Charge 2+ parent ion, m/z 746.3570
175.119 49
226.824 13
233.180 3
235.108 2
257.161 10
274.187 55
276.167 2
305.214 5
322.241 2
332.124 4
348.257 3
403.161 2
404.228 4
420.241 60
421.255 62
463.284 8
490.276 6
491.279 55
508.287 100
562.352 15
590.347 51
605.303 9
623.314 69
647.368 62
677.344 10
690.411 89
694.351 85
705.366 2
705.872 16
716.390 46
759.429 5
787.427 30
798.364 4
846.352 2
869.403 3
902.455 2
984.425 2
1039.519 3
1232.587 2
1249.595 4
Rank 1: [TMTpro]-DAVGC[Trioxidation]ADSFVR (prob. 0.90)
Formula: C55[13C]7H99N15[15N]2O23S; Observed mass: 1490.699 Da
Annotated peaks:
mz,ion
175.119,y_1
235.108,int(SF)
257.161,y_2-NH3
274.187,y_2
305.214,intact tag
404.228,y_3-NH3
420.241,b_1
421.255,y_3
463.284,a_2
490.276,y_4-H2O
491.279,b_2
508.287,y_4
562.352,a_3
590.347,b_3
605.303,y_5-H2O
623.314,y_5
647.368,b_4
694.351,y_6
798.364,b_5
869.403,b_6
984.425,b_7

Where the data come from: The digesting enzyme was trypsin. Spectra were acquired on Orbitrap Fusion Lumos.